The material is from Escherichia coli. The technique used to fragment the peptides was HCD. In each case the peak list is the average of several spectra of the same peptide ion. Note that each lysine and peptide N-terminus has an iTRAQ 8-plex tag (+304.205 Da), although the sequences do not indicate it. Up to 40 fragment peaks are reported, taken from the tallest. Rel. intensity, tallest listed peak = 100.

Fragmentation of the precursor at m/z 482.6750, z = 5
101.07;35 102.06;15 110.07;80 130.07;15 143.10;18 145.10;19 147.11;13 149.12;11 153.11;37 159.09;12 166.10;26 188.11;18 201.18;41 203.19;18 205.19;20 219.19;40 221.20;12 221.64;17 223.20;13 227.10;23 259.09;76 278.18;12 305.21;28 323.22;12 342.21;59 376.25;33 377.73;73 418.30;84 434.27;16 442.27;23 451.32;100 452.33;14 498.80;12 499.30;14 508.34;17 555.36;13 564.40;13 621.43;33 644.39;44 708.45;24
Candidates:
- HLQALEQAAEHLQQGK - 99%
Modified residues: only the fixed ones | Monoisotopic mass: 2408.3386 Da | Bonds covered: 8 of 15 | From protein: tRNA modification GTPase MnmE (mnmE, P25522)
Fragment matches:
- y1, 451.32
- y2, 508.34
- b1, 442.27
- b1 2+, 221.64
- b2, 555.36
- b2 2+, 278.18
- b3 2+, 342.21
- b4 2+, 377.73
- b5 2+, 434.27
- b6 2+, 498.80
- y6-NH3 2+, 499.30
- imm(Q), 101.07
- imm(E), 102.06
- imm(H), 110.07
- intact tag, 305.21
- y1 isotope, 452.33